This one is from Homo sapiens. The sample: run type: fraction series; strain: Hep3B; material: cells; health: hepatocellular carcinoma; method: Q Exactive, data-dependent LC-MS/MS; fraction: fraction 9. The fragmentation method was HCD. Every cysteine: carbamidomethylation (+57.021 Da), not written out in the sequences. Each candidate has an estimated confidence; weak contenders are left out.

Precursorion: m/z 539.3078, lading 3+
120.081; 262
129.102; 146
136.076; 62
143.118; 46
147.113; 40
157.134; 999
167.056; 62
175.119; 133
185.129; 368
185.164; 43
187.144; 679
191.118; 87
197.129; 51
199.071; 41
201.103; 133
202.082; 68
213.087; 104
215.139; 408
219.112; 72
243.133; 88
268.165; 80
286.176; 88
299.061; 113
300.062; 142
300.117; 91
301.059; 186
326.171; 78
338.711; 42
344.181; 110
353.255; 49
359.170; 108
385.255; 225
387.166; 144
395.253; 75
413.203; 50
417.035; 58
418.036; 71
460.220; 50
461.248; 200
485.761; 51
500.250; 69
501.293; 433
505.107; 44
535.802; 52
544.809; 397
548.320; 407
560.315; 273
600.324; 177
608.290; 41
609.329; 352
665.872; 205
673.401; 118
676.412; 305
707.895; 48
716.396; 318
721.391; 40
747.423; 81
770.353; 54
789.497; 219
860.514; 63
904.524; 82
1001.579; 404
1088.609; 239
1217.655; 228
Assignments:
mz,ion
175.119,y1 +R
385.255,y3 +PL
548.320,y4 +Y
676.412,y5 +K
338.711,y5^2
789.497,y6 +I
395.253,y6^2
904.524,y7 +D
1001.579,y8 +P
501.293,y8^2
1088.609,y9 +S
544.809,y9^2
1217.655,y10 +E
609.329,y10^2
665.872,y11^2 +L
716.396,y12^2 +T
185.129,b2 +AI
286.176,b3 +T
535.802,y9-18^2
600.324,y10-18^2
268.165,b3-18
157.134,a2
187.144,IT-28 internal
197.129,IT-18 internal
213.087,PD internal
215.139,IT internal
243.133,LE internal
300.117,SPD internal
326.171,PDI internal
344.181,TLE internal
413.203,SPDI internal
136.076,imm(Y)
Interpretation: AITLESPDIKYPLR
Assignment confidence: very strong, 99%
Not ruled out: none found
Source protein: NADH-cytochrome b5 reductase 3 (CYB5R3, P00387)
Residues: 33-46
Species: Homo sapiens
Precursor neutral mass: 1614.902 Da